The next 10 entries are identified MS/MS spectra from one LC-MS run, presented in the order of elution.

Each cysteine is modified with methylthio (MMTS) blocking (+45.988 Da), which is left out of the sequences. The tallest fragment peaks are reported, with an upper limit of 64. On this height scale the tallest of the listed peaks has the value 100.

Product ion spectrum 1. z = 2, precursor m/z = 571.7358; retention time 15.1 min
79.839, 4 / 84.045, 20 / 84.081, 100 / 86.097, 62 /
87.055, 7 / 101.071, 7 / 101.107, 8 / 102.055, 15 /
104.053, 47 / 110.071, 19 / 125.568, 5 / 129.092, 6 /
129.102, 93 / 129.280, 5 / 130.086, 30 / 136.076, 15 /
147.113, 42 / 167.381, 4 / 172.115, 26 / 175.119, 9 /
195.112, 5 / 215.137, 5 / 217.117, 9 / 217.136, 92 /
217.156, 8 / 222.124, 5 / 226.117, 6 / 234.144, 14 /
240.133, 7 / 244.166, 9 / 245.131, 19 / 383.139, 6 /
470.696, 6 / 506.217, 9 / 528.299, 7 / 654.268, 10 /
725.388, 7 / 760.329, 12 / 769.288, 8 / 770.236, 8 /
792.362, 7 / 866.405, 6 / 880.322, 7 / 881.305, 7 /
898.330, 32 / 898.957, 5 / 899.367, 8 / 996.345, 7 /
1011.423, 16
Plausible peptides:
* MLEDRDCSK: 99%
Annotation: 84.081 [K-NH3 immonium]; 129.102 [y1-H2O]; 217.136 [a2]; 86.097 [L/I immonium]; 104.053 [M immonium]; 147.113 [y1]; 898.330 [y7]; 130.086 [y1-NH3]; 84.045 [E-H2O immonium]; 245.131 [b2]; 1011.423 [y8]; 102.055 [E immonium]; 234.144 [y2]; 760.329 [b6]; 654.268 [y5]; 506.217 [y8 2+]; 217.117 [y2-NH3]; 769.288 [y6]; 101.107 [K immonium]; 880.322 [y7-H2O]; 996.345 [b8]; 881.305 [y7-NH3]; 383.139 [y3]

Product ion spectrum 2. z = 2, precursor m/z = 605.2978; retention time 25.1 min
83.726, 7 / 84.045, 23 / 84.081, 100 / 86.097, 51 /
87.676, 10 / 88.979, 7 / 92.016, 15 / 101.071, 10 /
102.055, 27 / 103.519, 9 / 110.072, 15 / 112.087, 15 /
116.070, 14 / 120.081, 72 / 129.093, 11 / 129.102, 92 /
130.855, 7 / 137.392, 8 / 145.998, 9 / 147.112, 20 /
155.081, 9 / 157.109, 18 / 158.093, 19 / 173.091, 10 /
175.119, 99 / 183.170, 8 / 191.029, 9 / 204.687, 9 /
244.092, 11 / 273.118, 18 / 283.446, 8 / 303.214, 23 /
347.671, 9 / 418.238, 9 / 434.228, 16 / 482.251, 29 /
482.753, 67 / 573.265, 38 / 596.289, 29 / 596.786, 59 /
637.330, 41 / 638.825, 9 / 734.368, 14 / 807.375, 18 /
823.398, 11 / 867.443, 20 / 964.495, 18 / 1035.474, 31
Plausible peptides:
* RTEADSFLDR: 90%
Annotation: 175.119 [y1]; 120.081 [F immonium]; 596.786 [p-NH3 2+]; 86.097 [L/I immonium]; 637.330 [y5]; 573.265 [b5]; 1035.474 [b9]; 596.289 [p-H2O 2+]; 102.055 [E immonium]; 84.045 [E-H2O immonium]; 158.093 [y1-NH3]; 807.375 [b7]; 157.109 [y1-H2O]; 273.118 [y2-NH3]; 112.087 [R-NH3 immonium]; 823.398 [y7]

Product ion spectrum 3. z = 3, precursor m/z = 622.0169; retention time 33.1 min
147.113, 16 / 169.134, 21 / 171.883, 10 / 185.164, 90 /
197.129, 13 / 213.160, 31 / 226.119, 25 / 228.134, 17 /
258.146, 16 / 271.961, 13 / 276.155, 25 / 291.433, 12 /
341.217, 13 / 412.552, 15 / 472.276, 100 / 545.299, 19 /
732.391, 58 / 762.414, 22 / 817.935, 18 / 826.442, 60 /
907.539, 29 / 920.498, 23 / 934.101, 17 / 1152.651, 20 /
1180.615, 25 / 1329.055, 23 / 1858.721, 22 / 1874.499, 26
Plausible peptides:
* IVQVDRPVPQPYPVEK: 90%
Annotation: 472.276 [y4]; 185.164 [a2]; 826.442 [y14 2+]; 732.391 [y6]; 213.160 [b2]; 907.539 [b8]; 276.155 [y2]; 226.119 [internal PQ]; 762.414 [y13 2+]; 169.134 [internal PV-CO]; 817.935 [y14-NH3 2+]; 228.134 [internal VQ]; 147.113 [y1]; 258.146 [y2-H2O]; 341.217 [b3]; 197.129 [internal PV]

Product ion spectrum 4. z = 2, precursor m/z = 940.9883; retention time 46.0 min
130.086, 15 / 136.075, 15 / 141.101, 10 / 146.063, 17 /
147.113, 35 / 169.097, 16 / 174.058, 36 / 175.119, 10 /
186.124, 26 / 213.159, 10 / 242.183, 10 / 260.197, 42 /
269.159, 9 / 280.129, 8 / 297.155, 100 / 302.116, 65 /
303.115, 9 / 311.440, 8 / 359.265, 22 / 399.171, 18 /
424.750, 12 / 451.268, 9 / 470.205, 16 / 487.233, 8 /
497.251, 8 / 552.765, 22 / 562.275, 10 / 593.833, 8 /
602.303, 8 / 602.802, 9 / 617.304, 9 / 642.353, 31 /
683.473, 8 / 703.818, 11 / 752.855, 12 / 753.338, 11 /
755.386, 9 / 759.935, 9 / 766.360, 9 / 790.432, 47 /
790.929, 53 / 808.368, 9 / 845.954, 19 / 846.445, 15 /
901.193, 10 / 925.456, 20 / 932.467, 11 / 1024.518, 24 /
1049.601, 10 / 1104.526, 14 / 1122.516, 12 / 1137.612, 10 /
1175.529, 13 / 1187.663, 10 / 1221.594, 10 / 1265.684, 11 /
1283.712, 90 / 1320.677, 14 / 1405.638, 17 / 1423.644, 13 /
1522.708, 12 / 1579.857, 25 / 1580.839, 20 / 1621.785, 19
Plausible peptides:
* (+42.01)-MQPAQPHQNTFTVVIK: 99%
Annotation: 297.155 [internal QPA]; 1283.712 [y11]; 302.116 [b2]; 790.929 [y14 2+ iso1]; 790.432 [y14 2+]; 260.197 [y2]; 174.058 [b1]; 147.113 [y1]; 642.353 [y11 2+]; 1579.857 [y14]; 359.265 [y3]; 1621.785 [b14]; 845.954 [y15-NH3 2+]; 399.171 [b3]; 1405.638 [b12-H2O]; 146.063 [a1]; 470.205 [b4]; 169.097 [internal PA]; 130.086 [y1-NH3]; 1423.644 [b12]; 1175.529 [b10]; 1522.708 [b13]; 752.855 [b13-H2O 2+]; 932.467 [p-NH3 2+]; 753.338 [b13-NH3 2+]; 703.818 [b12-NH3 2+]; 213.159 [internal VI]; 1049.601 [y9]; 141.101 [internal PA-CO]; 593.833 [y10 2+]

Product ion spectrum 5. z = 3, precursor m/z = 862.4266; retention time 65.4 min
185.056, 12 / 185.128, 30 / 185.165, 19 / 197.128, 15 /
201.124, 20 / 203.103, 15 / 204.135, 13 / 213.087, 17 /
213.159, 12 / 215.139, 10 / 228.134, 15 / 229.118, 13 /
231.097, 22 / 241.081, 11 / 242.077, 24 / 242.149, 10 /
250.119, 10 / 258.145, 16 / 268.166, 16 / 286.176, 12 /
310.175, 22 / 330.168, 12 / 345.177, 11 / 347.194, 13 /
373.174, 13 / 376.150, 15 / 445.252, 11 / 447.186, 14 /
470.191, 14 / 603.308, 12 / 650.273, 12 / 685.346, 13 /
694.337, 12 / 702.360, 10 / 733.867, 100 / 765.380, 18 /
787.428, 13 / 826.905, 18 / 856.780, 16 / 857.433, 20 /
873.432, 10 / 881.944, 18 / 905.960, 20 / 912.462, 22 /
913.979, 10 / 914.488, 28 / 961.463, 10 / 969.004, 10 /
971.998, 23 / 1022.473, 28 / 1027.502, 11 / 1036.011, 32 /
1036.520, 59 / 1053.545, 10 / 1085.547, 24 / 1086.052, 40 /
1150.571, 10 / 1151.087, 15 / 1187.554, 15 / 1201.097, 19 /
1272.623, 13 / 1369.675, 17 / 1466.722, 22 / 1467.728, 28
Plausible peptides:
* DSGLNYIAVWPPHIAADAPASEYK: 90%
Annotation: 733.867 [y14 2+]; 1467.728 [y14 iso1]; 1022.473 [y10]; 242.077 [b3-H2O]; 310.175 [y2]; 1466.722 [y14]; 826.905 [y15 2+]; 765.380 [y7]; 1369.675 [y13]; 258.145 [internal SGL]; 470.191 [b5-NH3]; 685.346 [y13 2+]; 1272.623 [y12]; 373.174 [b4]; 185.056 [b2-H2O]; 694.337 [y6]; 650.273 [b6]; 345.177 [a4]; 445.252 [internal PPHI]

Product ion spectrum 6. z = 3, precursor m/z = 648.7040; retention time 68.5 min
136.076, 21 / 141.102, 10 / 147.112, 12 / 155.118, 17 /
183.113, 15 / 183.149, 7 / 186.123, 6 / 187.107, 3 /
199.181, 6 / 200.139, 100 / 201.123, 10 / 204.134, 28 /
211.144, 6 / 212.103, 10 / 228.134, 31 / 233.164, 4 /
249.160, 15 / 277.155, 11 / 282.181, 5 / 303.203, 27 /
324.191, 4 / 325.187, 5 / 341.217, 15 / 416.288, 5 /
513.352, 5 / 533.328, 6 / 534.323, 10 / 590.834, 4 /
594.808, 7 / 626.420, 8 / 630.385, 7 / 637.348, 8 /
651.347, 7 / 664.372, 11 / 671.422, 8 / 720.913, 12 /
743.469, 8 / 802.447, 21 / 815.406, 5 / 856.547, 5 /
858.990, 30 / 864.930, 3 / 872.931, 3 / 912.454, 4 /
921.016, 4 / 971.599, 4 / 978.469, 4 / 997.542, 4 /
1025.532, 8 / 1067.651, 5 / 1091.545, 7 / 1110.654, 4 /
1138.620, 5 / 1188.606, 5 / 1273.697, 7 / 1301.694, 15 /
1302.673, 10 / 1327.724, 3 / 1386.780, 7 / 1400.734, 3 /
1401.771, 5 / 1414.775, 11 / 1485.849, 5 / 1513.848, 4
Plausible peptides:
* NILYLFDRPGEPLIVGK: 99%
Annotation: 200.139 [a2]; 228.134 [b2]; 858.990 [y15 2+]; 204.134 [y2]; 303.203 [y3]; 136.076 [Y immonium]; 802.447 [y14 2+]; 249.160 [internal LY-CO]; 341.217 [b3]; 147.112 [y1]; 720.913 [y13 2+]; 277.155 [internal LY]; 664.372 [y12 2+]; 626.420 [y6]; 183.149 [internal PL-CO]; 211.144 [internal PL]; 186.123 [y2-H2O]; 533.328 [y10 2+]; 416.288 [y4]; 590.834 [y11 2+]; 324.191 [b3-NH3]; 187.107 [y2-NH3]; 1327.724 [y12]

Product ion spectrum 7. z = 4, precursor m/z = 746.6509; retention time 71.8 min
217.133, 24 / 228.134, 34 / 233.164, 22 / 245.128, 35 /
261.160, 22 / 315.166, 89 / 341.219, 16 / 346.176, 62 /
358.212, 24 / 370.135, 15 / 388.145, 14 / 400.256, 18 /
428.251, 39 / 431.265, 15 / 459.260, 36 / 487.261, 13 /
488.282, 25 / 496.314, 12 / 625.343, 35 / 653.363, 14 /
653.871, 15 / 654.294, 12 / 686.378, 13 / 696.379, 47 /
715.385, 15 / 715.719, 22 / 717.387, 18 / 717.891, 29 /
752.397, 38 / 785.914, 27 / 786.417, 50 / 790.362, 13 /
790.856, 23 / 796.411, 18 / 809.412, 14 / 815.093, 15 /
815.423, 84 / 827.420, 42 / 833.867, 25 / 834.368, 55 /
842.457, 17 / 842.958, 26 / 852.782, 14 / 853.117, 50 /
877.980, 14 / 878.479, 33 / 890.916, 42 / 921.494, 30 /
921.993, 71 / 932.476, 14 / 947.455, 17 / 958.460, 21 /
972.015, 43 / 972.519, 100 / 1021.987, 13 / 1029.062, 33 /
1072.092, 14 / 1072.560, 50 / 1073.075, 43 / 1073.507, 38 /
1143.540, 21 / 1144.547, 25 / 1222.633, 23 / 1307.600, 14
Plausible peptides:
* SLNLLGDQSLTSALHQAAIYPFRPGSAR: 90%
Annotation: 315.166 [b3]; 786.417 [y14 2+ iso1]; 972.015 [y18 2+]; 428.251 [b4]; 921.494 [y17 2+]; 717.891 [y13 2+ iso1]; 785.914 [y14 2+]; 842.958 [y15 2+ iso1]; 400.256 [a4]; 717.387 [y13 2+]; 842.457 [y15 2+]; 341.219 [internal LNL]; 815.093 [y23 3+]; 653.363 [y12 2+]; 877.980 [y16 2+]; 388.145 [internal GDQS]; 852.782 [y24 3+]; 487.261 [y5]
Likely interfering peptide: TPFLLSGTDYANMMAHELAR (3+), giving 346.176 [b3]; 459.260 [b4]; 488.282 [y4]; 625.343 [y5]; 696.379 [y6]; 827.420 [y7]; 932.476 [b9]; 958.460 [y8]; 1143.540 [y10]

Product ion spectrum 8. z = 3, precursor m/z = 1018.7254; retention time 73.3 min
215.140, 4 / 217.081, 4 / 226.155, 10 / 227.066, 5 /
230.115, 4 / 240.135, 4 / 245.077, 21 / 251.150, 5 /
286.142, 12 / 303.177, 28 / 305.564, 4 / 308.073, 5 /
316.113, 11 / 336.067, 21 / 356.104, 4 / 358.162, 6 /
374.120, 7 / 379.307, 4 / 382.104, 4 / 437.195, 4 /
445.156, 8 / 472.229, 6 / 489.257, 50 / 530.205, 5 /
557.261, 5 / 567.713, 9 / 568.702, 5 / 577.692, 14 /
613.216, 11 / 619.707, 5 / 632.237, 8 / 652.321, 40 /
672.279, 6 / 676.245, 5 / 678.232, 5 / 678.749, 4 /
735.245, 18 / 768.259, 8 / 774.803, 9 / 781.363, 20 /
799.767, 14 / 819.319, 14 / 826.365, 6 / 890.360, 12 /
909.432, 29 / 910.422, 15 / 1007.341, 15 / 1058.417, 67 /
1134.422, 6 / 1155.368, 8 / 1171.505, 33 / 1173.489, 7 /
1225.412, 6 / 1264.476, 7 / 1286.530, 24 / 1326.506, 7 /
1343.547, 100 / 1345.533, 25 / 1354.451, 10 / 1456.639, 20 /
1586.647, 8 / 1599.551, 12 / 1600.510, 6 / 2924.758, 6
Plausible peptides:
* CGEPKDTDDM(+15.99)AEDEIGDLCQEYWQR: 99%
Annotation: 1343.547 [y10]; 1058.417 [y7]; 489.257 [y3]; 652.321 [y4]; 1171.505 [y8]; 909.432 [y6]; 303.177 [y2]; 1286.530 [y9]; 336.067 [b3]; 245.077 [internal ED]; 1456.639 [y11]; 781.363 [y5]; 735.245 [b13 2+]; 1007.341 [b9]; 577.692 [b10 2+]; 799.767 [b14 2+]; 613.216 [b11 2+]; 316.113 [internal AED]; 226.155 [internal PK]; 1354.451 [b12]; 445.156 [internal AEDE]; 1326.506 [y10-NH3]; 374.120 [internal EDE]; 358.162 [internal DEI]; 472.229 [y3-NH3]; 672.279 [y10 2+]; 1225.412 [b11]; 676.245 [b6]; 227.066 [internal ED-H2O]; 308.073 [a3]; 217.081 [internal DT]

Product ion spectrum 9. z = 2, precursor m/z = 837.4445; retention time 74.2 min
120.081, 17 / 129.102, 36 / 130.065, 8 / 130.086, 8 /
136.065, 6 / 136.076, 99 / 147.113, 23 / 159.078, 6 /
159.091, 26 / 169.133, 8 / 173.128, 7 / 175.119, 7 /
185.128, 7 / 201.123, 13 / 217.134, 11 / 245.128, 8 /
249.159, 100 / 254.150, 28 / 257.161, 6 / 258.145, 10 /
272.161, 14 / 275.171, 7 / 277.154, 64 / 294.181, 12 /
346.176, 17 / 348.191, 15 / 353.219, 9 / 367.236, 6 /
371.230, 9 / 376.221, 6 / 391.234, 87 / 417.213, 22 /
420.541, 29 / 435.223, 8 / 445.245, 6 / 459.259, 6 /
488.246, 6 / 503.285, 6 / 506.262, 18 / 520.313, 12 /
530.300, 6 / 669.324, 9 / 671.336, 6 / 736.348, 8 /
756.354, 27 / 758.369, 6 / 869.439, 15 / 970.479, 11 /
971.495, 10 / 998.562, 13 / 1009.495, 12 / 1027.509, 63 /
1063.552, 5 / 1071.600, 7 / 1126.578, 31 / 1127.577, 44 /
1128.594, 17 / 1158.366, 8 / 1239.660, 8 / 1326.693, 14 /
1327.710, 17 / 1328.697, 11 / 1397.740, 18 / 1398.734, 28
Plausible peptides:
* YLASLVGTLSYDPFK: 99%
Annotation: 249.159 [a2]; 136.076 [Y immonium]; 391.234 [y3]; 277.154 [b2]; 1027.509 [y9]; 129.102 [y1-H2O]; 1126.578 [y10]; 254.150 [internal LAS-H2O]; 1398.734 [y13 iso1]; 756.354 [y6]; 147.113 [y1]; 417.213 [b4-H2O]; 1397.740 [y13]; 506.262 [y4]; 120.081 [F immonium]; 869.439 [y7]; 348.191 [b3]; 272.161 [internal LAS]; 1326.693 [y12]; 201.123 [internal SL]; 294.181 [y2]; 1009.495 [y9-H2O]; 970.479 [y8]; 217.134 [internal PF-CO]; 258.145 [internal VGT]; 371.230 [internal ASLV]; 669.324 [y5]; 245.128 [internal PF]; 130.086 [y1-NH3]; 1239.660 [y11]; 435.223 [b4]; 173.128 [internal SL-CO]; 185.128 [internal LA]; 530.300 [b5-H2O]; 159.078 [internal AS]; 488.246 [y4-H2O]

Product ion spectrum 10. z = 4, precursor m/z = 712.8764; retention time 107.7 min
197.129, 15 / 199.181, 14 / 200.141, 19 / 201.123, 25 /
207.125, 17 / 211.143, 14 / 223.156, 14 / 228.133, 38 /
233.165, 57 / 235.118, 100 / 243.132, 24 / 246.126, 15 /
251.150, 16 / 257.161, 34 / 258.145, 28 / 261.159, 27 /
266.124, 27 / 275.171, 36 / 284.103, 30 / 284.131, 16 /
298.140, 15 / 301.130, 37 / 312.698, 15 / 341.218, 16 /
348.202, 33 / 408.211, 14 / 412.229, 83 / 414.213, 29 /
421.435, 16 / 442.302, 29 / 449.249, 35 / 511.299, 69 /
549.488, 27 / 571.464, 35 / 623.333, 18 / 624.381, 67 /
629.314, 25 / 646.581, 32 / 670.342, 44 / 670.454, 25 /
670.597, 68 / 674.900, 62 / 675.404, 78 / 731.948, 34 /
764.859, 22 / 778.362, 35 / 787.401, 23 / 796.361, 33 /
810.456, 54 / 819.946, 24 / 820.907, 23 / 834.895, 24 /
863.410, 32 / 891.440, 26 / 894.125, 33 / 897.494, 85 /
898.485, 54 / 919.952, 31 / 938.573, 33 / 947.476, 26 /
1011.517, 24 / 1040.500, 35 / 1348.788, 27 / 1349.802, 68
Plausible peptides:
* GIPHIFEGDLMKEEELLSWLVHQK: 90%
Annotation: 897.494 [y7]; 412.229 [y3]; 511.299 [y4]; 670.597 [y22 4+ iso1]; 624.381 [y5]; 810.456 [y6]; 670.342 [y22 4+]; 275.171 [y2]; 449.249 [y7 2+]; 257.161 [y2-H2O]; 348.202 [internal IPH]; 863.410 [b15 2+]; 919.952 [b16 2+]; 258.145 [y2-NH3]; 819.946 [y13 2+]; 312.698 [y5 2+]

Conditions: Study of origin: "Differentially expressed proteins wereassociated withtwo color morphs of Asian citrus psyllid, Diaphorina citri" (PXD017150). Organism of origin: Diaphorina citri. Protease: trypsin. Acquisition instrument: Q Exactive.